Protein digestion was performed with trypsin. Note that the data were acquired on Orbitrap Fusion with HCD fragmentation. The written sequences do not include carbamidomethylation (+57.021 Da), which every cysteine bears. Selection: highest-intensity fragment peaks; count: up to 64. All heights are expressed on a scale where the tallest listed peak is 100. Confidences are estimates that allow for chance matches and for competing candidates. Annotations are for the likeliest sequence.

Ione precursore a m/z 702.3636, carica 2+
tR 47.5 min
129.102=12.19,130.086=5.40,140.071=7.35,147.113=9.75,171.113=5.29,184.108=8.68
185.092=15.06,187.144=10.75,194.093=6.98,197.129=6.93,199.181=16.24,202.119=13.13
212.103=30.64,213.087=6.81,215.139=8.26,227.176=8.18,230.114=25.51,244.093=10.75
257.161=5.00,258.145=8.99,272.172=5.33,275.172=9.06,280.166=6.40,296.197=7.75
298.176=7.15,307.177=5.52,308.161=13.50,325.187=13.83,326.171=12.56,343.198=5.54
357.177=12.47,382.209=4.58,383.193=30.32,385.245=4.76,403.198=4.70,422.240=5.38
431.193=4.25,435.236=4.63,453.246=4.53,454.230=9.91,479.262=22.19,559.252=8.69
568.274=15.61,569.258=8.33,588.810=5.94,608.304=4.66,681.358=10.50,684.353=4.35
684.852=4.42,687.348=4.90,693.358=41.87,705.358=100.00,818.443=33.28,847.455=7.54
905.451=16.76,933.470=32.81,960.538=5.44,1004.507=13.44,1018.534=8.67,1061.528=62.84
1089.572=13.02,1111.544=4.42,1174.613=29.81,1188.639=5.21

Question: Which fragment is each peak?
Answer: 705.358: y6, 1061.528: y10, 693.358: p-H2O++, 818.443: y7, 933.470: y8, 212.103: b2-H2O, 383.193: b4-NH3, 1174.613: y11, 230.114: b2, 479.262: y4, 568.274: b6-H2O, 325.187: b3-H2O, 1004.507: y9, 202.119: a2, 326.171: b3-NH3, 357.177: IGAD internal, 129.102: y1-H2O, 187.144: TI-CO internal, 244.093: GAD internal, 681.358: b7-H2O, 454.230: b5-NH3, 147.113: y1, 275.172: y2, 258.145: y2-NH3, 559.252: PEGFQ internal, 569.258: b6-NH3, 215.139: TI internal, 197.129: TI-H2O internal, 213.087: b2-NH3, 343.198: b3, 130.086: y1-NH3, 422.240: y3, 171.113: IG internal, 257.161: y2-H2O, 687.348: y6-H2O, 608.304: y5, 382.209: b4-H2O, 453.246: b5-H2O, 1111.544: b11-H2O, 431.193: PEGF internal

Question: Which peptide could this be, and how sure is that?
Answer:
1) QTIGADLPEGFQK - 0.99

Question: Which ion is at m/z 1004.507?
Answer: m/z: 1004.507 | Ion: y9 | Description: the last 9 residues (ADLPEGFQK), charge 1+

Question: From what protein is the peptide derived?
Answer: Acetyl-coenzyme A carboxylase carboxyl transferase subunit beta (accD, A0A2D3W7I3, Sulfurospirillum cavolei), residues 235 to 247 (not unique: other genes encoding it, 1).

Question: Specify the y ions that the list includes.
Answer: y1, y2, y3, y4, y5, y6, y7, y8, y9, y10 and y11.